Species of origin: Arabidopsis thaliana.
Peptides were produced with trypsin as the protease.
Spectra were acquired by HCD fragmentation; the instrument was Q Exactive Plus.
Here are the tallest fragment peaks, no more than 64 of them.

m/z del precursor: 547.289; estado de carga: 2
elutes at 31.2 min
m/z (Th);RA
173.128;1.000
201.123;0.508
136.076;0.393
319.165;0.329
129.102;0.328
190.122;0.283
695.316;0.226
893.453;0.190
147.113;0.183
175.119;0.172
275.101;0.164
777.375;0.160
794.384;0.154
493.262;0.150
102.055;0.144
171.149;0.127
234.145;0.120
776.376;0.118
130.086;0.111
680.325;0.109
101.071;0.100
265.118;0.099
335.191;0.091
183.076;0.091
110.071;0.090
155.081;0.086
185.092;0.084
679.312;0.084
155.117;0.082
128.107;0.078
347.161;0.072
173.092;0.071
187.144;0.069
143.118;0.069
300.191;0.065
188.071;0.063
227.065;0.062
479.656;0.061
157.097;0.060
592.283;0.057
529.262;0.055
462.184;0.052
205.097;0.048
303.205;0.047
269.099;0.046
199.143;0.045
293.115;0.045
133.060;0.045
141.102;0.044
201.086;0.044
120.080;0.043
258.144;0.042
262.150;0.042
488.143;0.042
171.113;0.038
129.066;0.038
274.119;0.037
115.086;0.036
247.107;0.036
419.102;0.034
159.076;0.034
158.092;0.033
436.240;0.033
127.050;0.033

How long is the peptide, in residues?
Peptide length = 11 residues.

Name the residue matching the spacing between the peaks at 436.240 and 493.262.
The match is glycine (G): gap 57.022, residue mass 57.021.

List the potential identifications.
TVVVSDGTTSK
Conf.: very strong, 99%
Alternative assignments: none found

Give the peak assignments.
y1 147.113, y2 234.145, y3 335.191, y4 436.240, y5 493.262, y7 695.316, y8 794.384, y9 893.453, b2 201.123, b3 300.191, y1-18 129.102, y1-17 130.086, y8-18 776.376, a2 173.128, GT internal 159.076, VV-28 internal 171.149, VV internal 199.143

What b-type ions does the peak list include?
b2 and b3.

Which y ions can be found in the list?
y1, y2, y3, y4, y5, y7, y8 and y9.

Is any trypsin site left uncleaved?
It has none.

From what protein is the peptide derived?
Vesicle-associated protein 1-3 (PVA13, Q84WW5), residues 92 to 102; number of other genes with the same peptide: 2.